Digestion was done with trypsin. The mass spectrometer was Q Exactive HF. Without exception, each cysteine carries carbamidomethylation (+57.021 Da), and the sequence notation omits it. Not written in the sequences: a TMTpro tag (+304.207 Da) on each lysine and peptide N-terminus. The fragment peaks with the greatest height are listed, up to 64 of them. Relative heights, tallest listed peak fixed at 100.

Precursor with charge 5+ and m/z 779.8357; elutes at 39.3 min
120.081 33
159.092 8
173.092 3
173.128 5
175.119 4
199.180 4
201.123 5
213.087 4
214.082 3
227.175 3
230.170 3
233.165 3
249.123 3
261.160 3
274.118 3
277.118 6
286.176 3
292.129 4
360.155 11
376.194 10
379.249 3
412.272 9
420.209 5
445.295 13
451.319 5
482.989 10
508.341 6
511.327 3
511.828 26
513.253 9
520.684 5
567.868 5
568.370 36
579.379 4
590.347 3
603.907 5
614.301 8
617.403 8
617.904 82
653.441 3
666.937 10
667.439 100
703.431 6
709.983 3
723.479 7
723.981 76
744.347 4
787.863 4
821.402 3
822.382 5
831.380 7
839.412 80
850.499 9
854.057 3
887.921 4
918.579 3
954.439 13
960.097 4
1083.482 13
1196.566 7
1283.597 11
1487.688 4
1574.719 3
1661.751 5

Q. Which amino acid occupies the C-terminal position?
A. R, arginine.

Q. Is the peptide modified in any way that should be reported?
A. No, none.

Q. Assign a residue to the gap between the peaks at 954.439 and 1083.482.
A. The step is 129.043; glutamate (E) has residue mass 129.043 and matches it.

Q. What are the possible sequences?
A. AVKDLVVLLFETALLSSGFSLEDPQTHSNR (confidence 0.99)

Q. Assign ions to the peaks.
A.
| m/z | ion |
|---|---|
| 120.081 | immonium F |
| 173.092 | int TA |
| 173.128 | int LS-CO |
| 175.119 | y(1) |
| 199.180 | int LL-CO |
| 201.123 | int LS |
| 213.087 | int DP |
| 227.175 | int LL |
| 233.165 | int LF-CO |
| 249.123 | int FE-CO |
| 261.160 | int LF |
| 274.118 | int SGF-H2O |
| 277.118 | int FE |
| 286.176 | int TAL |
| 292.129 | int SGF |
| 376.194 | y(3) |
| 420.209 | y(7)²⁺ |
| 511.828 | b(4)²⁺ |
| 513.253 | y(4) |
| 568.370 | b(5)²⁺ |
| 614.301 | y(5) |
| 617.904 | b(6)²⁺ |
| 667.439 | b(7)²⁺ |
| 723.981 | b(8)²⁺ |
| 744.347 | y(13)²⁺ |
| 787.863 | y(14)²⁺ |
| 821.402 | y(7)-H2O |
| 822.382 | y(7)-NH3 |
| 831.380 | y(15)²⁺ |
| 839.412 | y(7) |
| 854.057 | b(10)²⁺ |
| 887.921 | y(16)²⁺ |
| 918.579 | b(11)²⁺ |
| 954.439 | y(8) |
| 960.097 | b(12)-H2O²⁺ |
| 1083.482 | y(9) |
| 1196.566 | y(10) |
| 1283.597 | y(11) |
| 1487.688 | y(13) |
| 1574.719 | y(14) |
| 1661.751 | y(15) |

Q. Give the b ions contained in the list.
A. b4, b5, b6, b7, b8, b10 and b11.

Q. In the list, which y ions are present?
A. y1, y3, y4, y5, y7, y8, y9, y10, y11, y13, y14, y15 and y16.